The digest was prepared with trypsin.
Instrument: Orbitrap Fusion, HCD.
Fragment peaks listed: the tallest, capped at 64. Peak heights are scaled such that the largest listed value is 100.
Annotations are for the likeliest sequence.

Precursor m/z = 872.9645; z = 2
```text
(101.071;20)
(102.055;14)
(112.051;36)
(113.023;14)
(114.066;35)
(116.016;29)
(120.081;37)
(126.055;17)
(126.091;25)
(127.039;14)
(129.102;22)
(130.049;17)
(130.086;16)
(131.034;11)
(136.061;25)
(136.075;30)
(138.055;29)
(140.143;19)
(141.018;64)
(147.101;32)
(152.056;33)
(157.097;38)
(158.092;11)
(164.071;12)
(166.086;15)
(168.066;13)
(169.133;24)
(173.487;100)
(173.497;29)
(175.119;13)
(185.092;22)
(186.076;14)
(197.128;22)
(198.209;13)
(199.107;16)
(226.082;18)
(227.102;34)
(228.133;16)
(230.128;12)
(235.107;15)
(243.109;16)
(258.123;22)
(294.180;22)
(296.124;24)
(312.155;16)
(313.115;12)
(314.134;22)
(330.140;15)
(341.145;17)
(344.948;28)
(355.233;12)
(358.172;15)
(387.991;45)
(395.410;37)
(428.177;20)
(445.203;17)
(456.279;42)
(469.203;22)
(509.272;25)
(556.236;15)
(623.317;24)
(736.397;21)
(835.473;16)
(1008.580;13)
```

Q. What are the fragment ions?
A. y2 = 294.180, y4 = 509.272, y5 = 623.317, y6 = 736.397, y7 = 835.473, b2 = 185.092, b3 = 314.134, b4 = 428.177, b5 = 556.236, y1-H2O = 129.102, y1-NH3 = 130.086, b3-H2O = 296.124, a2 = 157.097, internal-NSQ = 330.140, internal-PEN = 341.145, internal-LQL = 355.233, internal-PENQ = 469.203, imm Q = 101.071, imm E = 102.055, imm F = 120.081

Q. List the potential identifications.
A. SPENQLQLVINSQFK (99%)

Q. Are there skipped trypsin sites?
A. None present.